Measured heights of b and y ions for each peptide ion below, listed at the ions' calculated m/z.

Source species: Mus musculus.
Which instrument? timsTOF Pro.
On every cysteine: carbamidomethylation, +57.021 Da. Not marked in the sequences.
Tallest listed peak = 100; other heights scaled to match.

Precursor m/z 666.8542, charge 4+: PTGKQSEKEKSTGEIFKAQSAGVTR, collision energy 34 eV
432.257 31 y4
459.262 69 y9(2+)
493.251 41 b9(2+)
503.294 19 y5
512.283 49 b5
532.796 56 y10(2+)
557.299 100 b10(2+)
589.338 34 y11(2+)
590.326 88 y6
599.315 44 b6
651.338 66 b12(2+)
653.859 34 y12(2+)
682.370 67 y13(2+)
718.384 43 y7
728.357 53 b7
732.894 48 y14(2+)
744.370 70 b14(2+)
776.410 98 y15(2+)
789.421 52 y8
800.912 34 b15(2+)
840.457 45 y16(2+)
856.452 80 b8
874.447 46 b16(2+)
917.516 43 y9
938.494 34 b17(2+)
985.495 42 b9
1064.585 40 y10
1077.063 39 y20(2+)

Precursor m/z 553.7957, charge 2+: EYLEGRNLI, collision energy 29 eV
406.197 20 b3
515.330 37 y4
535.240 17 b4
572.352 46 y5
701.394 100 y6
814.478 66 y7
862.405 20 b7
975.489 10 b8
977.541 21 y8

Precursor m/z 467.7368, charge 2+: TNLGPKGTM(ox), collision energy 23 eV
329.182 59 b3
386.203 51 b4
549.270 67 y5
606.292 100 y6
719.376 89 y7
769.420 32 b8
833.419 61 y8

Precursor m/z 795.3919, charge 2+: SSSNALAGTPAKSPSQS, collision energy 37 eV
376.146 32 b4
418.193 66 y4
447.183 100 b5
505.225 46 y5
560.267 20 b6
631.305 44 b7
633.320 67 y6
688.326 62 b8
704.357 16 y7
789.374 18 b9
801.410 94 y8
886.427 30 b10
902.458 28 y9
957.464 21 b11
959.479 40 y10
1030.516 51 y11
1085.559 45 b12

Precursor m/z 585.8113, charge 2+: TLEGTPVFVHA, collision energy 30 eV
344.182 41 b3
401.203 10 b4
473.251 62 y4
502.251 23 b5
572.319 22 y5
669.372 88 y6
770.420 100 y7
827.441 44 y8
956.484 58 y9

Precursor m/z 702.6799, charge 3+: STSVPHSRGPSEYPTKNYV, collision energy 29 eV
375.187 47 b4
472.240 9 b5
507.251 68 y8(2+)
523.287 26 y4
599.293 47 y10(2+)
609.299 70 b6
611.794 47 b12(2+)
693.326 45 b13(2+)
721.388 37 y6
749.370 48 y13(2+)
792.376 6 b15(2+)
817.900 38 y14(2+)
852.432 34 b8
856.424 38 b16(2+)
866.426 100 y15(2+)
884.451 68 y7
915.960 34 y16(2+)
959.476 36 y17(2+)
1010.000 44 y18(2+)

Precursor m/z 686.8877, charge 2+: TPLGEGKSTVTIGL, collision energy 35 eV
312.192 100 b3
403.255 52 y4
498.256 79 b5
603.371 57 y6
683.372 60 b7
770.404 57 b8
875.520 68 y9
970.520 49 b10
1061.584 32 y11
1071.568 28 b11

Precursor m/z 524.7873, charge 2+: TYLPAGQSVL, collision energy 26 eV
378.202 72 b3
475.255 100 b4
546.292 44 b5
574.320 48 y6
603.314 11 b6
671.372 94 y7
731.372 86 b7
784.456 57 y8
818.404 78 b8
917.473 64 b9
947.520 28 y9

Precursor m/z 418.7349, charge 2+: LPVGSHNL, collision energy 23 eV
310.213 16 b3
367.234 17 b4
383.204 17 y3
470.236 14 y4
527.257 73 y5
591.325 7 b6
626.326 100 y6
705.368 20 b7
723.378 70 y7

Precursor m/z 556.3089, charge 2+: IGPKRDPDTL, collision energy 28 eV
396.261 18 b4
445.229 37 y4
552.362 43 b5
560.256 29 y5
667.389 100 b6
716.357 65 y6
764.441 27 b7
844.452 21 y7
879.468 21 b8
941.505 53 y8
980.516 31 b9
998.527 46 y9

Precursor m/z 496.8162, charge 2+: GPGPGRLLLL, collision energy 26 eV
358.270 43 y3
522.278 41 b6
627.455 26 y5
635.362 21 b7
684.477 42 y6
748.446 100 b8
781.529 63 y7
838.551 82 y8
861.531 59 b9
935.604 12 y9

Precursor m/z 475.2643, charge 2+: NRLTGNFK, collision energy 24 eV
384.235 69 b3
485.283 48 b4
542.305 48 b5
566.293 100 y5
656.347 75 b6
679.377 14 y6
803.416 43 b7

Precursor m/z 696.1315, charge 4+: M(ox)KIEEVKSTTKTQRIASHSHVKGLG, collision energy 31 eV
374.240 10 y4
389.222 67 b3
417.733 50 y8(2+)
473.308 82 y5
481.255 63 b8(2+)
518.264 41 b4
531.779 53 b9(2+)
582.302 67 b10(2+)
610.367 100 y6
647.307 76 b5
695.389 9 y13(2+)
696.874 97 b12(2+)
697.399 77 y7
746.375 23 b6
809.960 50 y15(2+)
834.458 39 y8
860.484 20 y16(2+)
874.470 37 b7
911.008 57 y17(2+)
931.014 43 b16(2+)
954.524 83 y18(2+)
1018.572 48 y19(2+)